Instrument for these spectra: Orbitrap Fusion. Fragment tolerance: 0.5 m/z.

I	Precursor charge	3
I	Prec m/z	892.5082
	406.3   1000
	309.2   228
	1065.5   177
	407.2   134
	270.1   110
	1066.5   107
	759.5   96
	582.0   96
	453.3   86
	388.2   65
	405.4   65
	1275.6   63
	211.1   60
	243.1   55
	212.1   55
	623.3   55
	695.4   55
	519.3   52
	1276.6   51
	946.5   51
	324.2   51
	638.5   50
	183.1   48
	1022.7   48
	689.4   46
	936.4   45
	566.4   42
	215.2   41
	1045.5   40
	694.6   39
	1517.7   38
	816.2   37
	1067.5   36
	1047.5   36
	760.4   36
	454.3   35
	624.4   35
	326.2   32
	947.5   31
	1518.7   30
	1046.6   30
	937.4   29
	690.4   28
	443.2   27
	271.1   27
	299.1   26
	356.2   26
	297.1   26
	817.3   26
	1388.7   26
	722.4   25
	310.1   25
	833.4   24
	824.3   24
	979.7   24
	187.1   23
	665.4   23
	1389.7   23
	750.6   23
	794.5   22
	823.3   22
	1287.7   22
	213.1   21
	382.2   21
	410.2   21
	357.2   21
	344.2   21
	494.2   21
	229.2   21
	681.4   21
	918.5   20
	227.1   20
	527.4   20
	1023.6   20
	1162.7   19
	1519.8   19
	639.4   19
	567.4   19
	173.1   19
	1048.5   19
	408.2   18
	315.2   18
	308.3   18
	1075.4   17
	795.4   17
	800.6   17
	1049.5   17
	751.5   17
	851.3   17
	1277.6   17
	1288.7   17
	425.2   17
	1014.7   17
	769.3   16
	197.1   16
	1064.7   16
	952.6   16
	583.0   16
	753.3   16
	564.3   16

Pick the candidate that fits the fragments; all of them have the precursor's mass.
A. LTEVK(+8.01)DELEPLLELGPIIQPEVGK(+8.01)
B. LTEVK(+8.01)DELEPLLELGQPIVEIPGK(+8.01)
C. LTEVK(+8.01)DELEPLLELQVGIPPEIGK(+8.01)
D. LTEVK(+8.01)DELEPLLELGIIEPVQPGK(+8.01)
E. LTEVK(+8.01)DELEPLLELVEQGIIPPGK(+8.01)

The peptide is LTEVK(+8.01)DELEPLLELVEQGIIPPGK(+8.01) (E). Matched ions (b and y): 20 for A, 22 for B, 23 for C, 21 for D and 26 for E.

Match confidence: 99%
Fragment annotation: 187.1 a2, 215.2 b2, 309.2 y3, 326.2 b3-18, 344.2 b3, 388.2 y4-18, 406.3 y4, 407.2 y4 M+1, 443.2 b4, 519.3 y5, 582.0 b10^2, 689.4 y7, 759.5 b13^2, 823.3 b7, 936.4 b8, 937.4 b8 M+1, 946.5 y9, 947.5 y9 M+1, 1022.7 b18^2, 1045.5 y10, 1046.6 y10 M+1, 1047.5 b9-18, 1048.5 b9-18 M+1, 1065.5 b9, 1066.5 b9 M+1, 1275.6 b11, 1276.6 b11 M+1, 1287.7 y12, 1288.7 y12 M+1, 1388.7 b12, 1389.7 b12 M+1